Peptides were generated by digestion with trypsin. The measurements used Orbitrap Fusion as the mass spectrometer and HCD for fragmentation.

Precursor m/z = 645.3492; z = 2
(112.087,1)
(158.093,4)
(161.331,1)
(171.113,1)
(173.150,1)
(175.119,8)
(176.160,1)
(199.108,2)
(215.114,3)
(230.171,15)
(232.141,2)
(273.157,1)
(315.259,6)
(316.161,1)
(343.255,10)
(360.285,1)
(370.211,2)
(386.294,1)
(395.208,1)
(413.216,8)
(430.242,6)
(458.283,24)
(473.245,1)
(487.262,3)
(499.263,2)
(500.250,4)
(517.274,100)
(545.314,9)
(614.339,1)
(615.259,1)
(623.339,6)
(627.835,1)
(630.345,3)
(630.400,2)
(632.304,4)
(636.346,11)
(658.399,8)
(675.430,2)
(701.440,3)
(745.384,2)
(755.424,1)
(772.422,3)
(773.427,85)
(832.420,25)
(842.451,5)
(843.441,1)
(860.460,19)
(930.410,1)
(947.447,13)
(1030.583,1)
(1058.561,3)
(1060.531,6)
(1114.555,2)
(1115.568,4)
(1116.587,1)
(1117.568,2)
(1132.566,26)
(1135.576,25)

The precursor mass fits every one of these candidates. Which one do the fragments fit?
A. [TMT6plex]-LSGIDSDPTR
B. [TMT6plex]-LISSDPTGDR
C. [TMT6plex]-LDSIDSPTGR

C ([TMT6plex]-LDSIDSPTGR). b and y ions that find a matching peak: 4 for A, 5 for B and 15 for C.

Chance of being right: 99%
Peak labels: y(1) = 175.119 | y(2) = 232.141 | y(4) = 430.242 | y(5) = 517.274 | y(6) = 632.304 | y(7) = 745.384 | y(8) = 832.420 | y(9) = 947.447 | b(1) = 343.255 | b(2) = 458.283 | b(3) = 545.314 | b(4) = 658.399 | b(5) = 773.427 | b(6) = 860.460 | b(8) = 1058.561 | y(1)-NH3 = 158.093 | y(2)-NH3 = 215.114 | y(3)-NH3 = 316.161 | y(4)-NH3 = 413.216 | y(5)-H2O = 499.263 | y(5)-NH3 = 500.250 | b(6)-H2O = 842.451 | a(1) = 315.259 | a(4) = 630.400 | parent-H2O++ = 636.346 | int. PT-CO = 171.113 | int. PT = 199.108 | Imm-R-NH3 = 112.087 | cleaved tag = 230.171